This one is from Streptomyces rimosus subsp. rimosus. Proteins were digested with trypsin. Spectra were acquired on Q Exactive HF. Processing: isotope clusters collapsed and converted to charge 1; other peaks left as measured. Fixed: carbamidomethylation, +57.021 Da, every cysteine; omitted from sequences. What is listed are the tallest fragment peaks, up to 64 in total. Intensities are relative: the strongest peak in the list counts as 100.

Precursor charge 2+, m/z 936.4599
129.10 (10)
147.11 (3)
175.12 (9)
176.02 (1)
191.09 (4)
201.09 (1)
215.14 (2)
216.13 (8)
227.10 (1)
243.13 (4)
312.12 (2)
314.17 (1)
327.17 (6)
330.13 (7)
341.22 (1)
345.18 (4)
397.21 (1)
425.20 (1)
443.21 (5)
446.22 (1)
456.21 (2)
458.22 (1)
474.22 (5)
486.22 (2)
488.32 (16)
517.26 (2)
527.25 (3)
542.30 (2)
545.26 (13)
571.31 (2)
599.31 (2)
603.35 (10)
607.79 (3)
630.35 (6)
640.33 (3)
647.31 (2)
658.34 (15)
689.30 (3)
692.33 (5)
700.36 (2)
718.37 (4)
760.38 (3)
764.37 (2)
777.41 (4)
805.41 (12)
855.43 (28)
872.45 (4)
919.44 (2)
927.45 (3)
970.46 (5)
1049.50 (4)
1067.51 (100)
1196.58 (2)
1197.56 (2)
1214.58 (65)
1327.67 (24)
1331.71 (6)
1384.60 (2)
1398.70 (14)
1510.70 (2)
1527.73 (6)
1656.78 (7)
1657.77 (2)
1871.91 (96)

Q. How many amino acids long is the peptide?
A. Peptide length = 16 residues.

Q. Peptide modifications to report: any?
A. No, none to report.

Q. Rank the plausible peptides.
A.
1) SKEEAIFPDHDDTLVR 0.99

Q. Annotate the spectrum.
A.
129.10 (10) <unknown>
147.11 (3) <unknown>
175.12 (9) <y1>
176.02 (1) <unknown>
191.09 (4) <unknown>
201.09 (1) <internal EA>
215.14 (2) <internal TL>
216.13 (8) <b2>
227.10 (1) <unknown>
243.13 (4) <unknown>
312.12 (2) <internal EEA-H2O>
314.17 (1) <internal EAI>
327.17 (6) <b3-H2O>
330.13 (7) <internal EEA>
341.22 (1) <unknown>
345.18 (4) <b3>
397.21 (1) <unknown>
425.20 (1) <unknown>
443.21 (5) <b8-NH3 2+>
446.22 (1) <a4>
456.21 (2) <b4-H2O>
458.22 (1) <unknown>
474.22 (5) <b4>
486.22 (2) <unknown>
488.32 (16) <y4>
517.26 (2) <a5>
527.25 (3) <b5-H2O>
542.30 (2) <unknown>
545.26 (13) <b5>
571.31 (2) <unknown>
599.31 (2) <unknown>
603.35 (10) <y5>
607.79 (3) <y10 2+>
630.35 (6) <a6>
640.33 (3) <b6-H2O>
647.31 (2) <unknown>
658.34 (15) <b6>
689.30 (3) <unknown>
692.33 (5) <unknown>
700.36 (2) <y6-H2O>
718.37 (4) <y6>
760.38 (3) <unknown>
764.37 (2) <y13 2+>
777.41 (4) <a7>
805.41 (12) <b7>
855.43 (28) <y7>
872.45 (4) <unknown>
919.44 (2) <unknown>
927.45 (3) <prec-H2O 2+>
970.46 (5) <y8>
1049.50 (4) <y9-H2O>
1067.51 (100) <y9>
1196.58 (2) <y10-H2O>
1197.56 (2) <y10-NH3>
1214.58 (65) <y10>
1327.67 (24) <y11>
1331.71 (6) <unknown>
1384.60 (2) <b12>
1398.70 (14) <y12>
1510.70 (2) <y13-NH3>
1527.73 (6) <y13>
1656.78 (7) <y14>
1657.77 (2) <unknown>
1871.91 (96) <prec>